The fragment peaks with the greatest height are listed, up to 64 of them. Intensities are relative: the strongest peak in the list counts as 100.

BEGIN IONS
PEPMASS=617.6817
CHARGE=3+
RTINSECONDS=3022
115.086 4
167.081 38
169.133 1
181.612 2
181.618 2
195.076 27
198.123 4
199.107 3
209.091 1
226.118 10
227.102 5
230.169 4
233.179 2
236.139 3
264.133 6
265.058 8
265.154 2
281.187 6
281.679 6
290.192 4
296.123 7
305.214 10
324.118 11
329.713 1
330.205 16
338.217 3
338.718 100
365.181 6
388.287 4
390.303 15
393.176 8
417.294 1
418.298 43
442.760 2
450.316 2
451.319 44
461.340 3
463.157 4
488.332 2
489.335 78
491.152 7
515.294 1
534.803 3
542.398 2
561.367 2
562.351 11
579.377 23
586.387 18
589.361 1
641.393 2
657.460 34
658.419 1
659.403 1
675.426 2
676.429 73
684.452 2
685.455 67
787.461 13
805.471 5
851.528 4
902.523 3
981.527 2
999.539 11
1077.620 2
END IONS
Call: [TMTpro]-LAPVPS[Phospho]PEPQK[TMTpro], almost certain
PTMs: a TMTpro tag on the N-terminus, phosphorylation on S6 and a TMTpro tag on K11; Chemical formula: C69[13C]14H138N15[15N]4O25P; Calculated mass: 1850.0200 Da; Bond coverage: 9 of 10; Protein match: Chromosome alignment-maintaining phosphoprotein 1 (CHAMP1, Q96JM3); Taxon: Homo sapiens; Residues the ladder does not order: P5-S6
Peaks accounted for: 451.32: y1+, 579.38: y2+, 290.19: y2++, 676.43: y3+, 338.72: y3++, 805.47: y4+, 902.52: y5+, 418.30: b1+, 489.34: b2+, 586.39: b3+, 685.46: b4+, 561.37: y2-H2O+, 562.35: y2-NH3+, 281.68: y2-NH3++, 658.42: y3-H2O+, 659.40: y3-NH3+, 330.21: y3-NH3++, 787.46: y4-H2O+, 442.76: y5-H2O++, 534.80: y7-H3PO4++, 851.53: b6-H3PO4+, 1077.62: b8-H3PO4+, 390.30: a1+, 461.34: a2+, 657.46: a4+, 198.12: internal PQ-CO, 199.11: internal PE-CO, 209.09: internal PE-H2O, 226.12: internal PQ, 227.10: internal PE, 265.06: internal PS[Phospho], 491.15: internal PS[Phospho]PE, 305.21: cleaved tag

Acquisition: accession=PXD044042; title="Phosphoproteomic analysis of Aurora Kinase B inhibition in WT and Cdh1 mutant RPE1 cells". Species of origin: Homo sapiens. Conditions of this sample: strain: RPE1; material: cells; tmt mix: wild type and Cdh1 mutant, barasertib and untreated. Proteins were digested with trypsin. Instrument: Orbitrap Eclipse; fragmentation: HCD.